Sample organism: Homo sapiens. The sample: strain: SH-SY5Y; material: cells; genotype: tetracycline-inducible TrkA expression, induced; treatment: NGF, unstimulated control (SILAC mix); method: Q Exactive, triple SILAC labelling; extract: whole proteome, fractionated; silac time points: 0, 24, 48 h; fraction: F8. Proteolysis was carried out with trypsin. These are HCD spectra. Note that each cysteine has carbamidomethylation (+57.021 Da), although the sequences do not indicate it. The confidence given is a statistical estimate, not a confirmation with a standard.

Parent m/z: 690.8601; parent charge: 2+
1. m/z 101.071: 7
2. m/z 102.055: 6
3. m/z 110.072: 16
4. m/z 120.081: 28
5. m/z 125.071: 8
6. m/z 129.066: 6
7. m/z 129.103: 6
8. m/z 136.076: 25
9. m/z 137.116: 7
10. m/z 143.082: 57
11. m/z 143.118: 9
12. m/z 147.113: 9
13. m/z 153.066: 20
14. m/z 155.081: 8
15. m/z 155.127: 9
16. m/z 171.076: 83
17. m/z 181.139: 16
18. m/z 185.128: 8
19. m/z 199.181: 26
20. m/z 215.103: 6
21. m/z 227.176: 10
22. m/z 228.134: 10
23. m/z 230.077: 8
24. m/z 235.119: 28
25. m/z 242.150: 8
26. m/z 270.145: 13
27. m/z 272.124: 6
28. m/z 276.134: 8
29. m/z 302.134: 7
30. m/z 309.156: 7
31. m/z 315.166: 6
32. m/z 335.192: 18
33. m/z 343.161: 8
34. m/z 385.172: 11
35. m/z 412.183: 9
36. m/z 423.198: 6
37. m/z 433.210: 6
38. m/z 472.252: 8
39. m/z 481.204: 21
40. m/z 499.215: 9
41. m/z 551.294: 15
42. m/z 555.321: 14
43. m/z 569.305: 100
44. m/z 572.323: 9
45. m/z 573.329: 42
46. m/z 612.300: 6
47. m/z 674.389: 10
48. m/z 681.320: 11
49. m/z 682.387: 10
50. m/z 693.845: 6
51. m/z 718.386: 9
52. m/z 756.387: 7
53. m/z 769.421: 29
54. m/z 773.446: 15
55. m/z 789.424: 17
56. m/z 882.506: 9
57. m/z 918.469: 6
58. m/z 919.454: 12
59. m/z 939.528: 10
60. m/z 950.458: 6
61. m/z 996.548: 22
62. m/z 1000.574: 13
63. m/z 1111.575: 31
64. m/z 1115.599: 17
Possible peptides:
#1 [+42.0106]-GAVDGGLSIPHSTK (0.99)
Mods: acetylation on the N-terminus | Theoretical neutral mass: 1379.7045 Da | Error: +0.8 ppm | Share of listed intensity explained: 61% | Protein match: Large ribosomal subunit protein uL18 (RPL5, P46777) | Species: Homo sapiens | Measured neutral mass: 1379.706 Da | Stretches of unproven order: G1-A2, S12-T13
Ion assignments: 147.11 (y1), 335.19 (y3), 472.25 (y4), 569.31 (y5), 682.39 (y6), 769.42 (y7), 882.51 (y8), 939.53 (y9), 996.55 (y10), 1111.58 (y11), 171.08 (b2), 270.15 (b3), 385.17 (b4), 499.22 (b6), 612.30 (b7), 129.10 (y1-H2O), 551.29 (y5-H2O), 153.07 (b2-H2O), 481.20 (b6-H2O), 681.32 (b8-H2O), 143.08 (a2), 242.15 (a3), 215.10 (int(VD)), 228.13 (int(GGL)), 230.08 (int(DGG)), 235.12 (int(PH)), 272.12 (int(VDG)), 315.17 (int(GGLS)), 343.16 (int(AVDG)), 423.20 (int(PHST)), 110.07 (immonium H)